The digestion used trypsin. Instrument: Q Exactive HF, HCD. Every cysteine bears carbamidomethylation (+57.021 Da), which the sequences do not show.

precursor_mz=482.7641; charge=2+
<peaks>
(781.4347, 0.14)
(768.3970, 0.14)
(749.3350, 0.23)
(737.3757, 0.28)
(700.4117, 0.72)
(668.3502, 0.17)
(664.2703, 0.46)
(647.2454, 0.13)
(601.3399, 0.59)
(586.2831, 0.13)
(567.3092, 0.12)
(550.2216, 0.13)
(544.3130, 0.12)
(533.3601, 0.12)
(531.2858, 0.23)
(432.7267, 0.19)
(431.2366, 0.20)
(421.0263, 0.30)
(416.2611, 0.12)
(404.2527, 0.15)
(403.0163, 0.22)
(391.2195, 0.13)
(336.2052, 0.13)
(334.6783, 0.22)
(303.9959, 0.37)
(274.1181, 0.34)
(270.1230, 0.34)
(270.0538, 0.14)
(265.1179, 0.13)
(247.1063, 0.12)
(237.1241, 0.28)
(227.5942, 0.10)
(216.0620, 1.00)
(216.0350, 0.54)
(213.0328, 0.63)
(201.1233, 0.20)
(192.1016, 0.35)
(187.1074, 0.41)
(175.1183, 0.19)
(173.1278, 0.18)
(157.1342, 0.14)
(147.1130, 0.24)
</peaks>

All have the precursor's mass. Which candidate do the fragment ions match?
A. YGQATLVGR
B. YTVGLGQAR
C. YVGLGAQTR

Candidate B. How many b and y ions does each candidate match? 1 for A, 6 for B and 1 for C.

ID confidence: 0.99
Assignments: 175.1183 y1, 431.2366 y4, 544.3130 y5, 601.3399 y6, 700.4117 y7, 265.1179 b2, 247.1063 b2-H2O, 237.1241 a2